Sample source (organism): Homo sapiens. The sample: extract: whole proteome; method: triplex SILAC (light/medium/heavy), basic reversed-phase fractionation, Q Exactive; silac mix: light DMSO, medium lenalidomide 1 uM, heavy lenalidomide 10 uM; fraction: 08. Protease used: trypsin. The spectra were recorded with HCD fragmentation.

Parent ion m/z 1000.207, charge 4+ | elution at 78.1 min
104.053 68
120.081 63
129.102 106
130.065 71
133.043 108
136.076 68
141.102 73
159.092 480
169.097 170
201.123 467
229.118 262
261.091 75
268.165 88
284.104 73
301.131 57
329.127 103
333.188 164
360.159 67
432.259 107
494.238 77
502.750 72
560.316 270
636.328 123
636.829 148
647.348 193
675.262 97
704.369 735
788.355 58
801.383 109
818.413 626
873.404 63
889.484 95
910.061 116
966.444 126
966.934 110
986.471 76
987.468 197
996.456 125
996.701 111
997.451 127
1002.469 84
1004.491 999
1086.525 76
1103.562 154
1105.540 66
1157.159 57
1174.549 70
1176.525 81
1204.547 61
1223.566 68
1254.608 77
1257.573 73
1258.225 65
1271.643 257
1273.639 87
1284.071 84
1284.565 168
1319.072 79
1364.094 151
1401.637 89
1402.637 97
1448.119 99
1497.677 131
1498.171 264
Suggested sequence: DIMEDAIDNRLDSKEWPYC(cam)SQC(cam)PAVWNGSGAVSAR (very strong, 99%)
PTMs: carbamidomethylation on C19 and carbamidomethylation on C22
Species: Homo sapiens
Order not shown by the fragments: D1-I2, E4-A6, D8-D12, S13-E15, P17-C19, S20-Q21, P23-A24, G30-A31, S33-R35
Interpreted peaks: 1004.491: y10 | 704.369: y8 | 818.413: y9 | 159.092: imm(W) | 201.123: a2 | 560.316: y6 | 1498.171: b25++ M+1 | 229.118: b2 | 1271.643: y13 | 987.468: y10-NH3 | 647.348: y7 | 169.097: int PA | 1284.565: b21++ M+1 | 333.188: y3 | 1103.562: y11 | 1364.094: b22++ | 636.829: y13++ M+1 | 1497.677: b25++ | 966.444: b16++ | 636.328: y13++ | 801.383: y9-NH3 | 133.043: imm(C(cam)) | 432.259: y4 | 329.127: int C(cam)PA | 1448.119: b24++ | 675.262: b6 | 1402.637: b12 M+1 | 1401.637: b12 | 268.165: int PAV | 1284.071: b21++ | 1176.525: b19++ | 494.238: y10-NH3++ | 1254.608: y13-NH3 | 986.471: y10-H2O | 1086.525: y11-NH3 | 261.091: int ME | 141.102: int PA-CO | 502.750: y10++ | 104.053: imm(M) | 136.076: imm(Y) | 360.159: b3 | 873.404: b15++ | 788.355: b7 | 301.131: int WN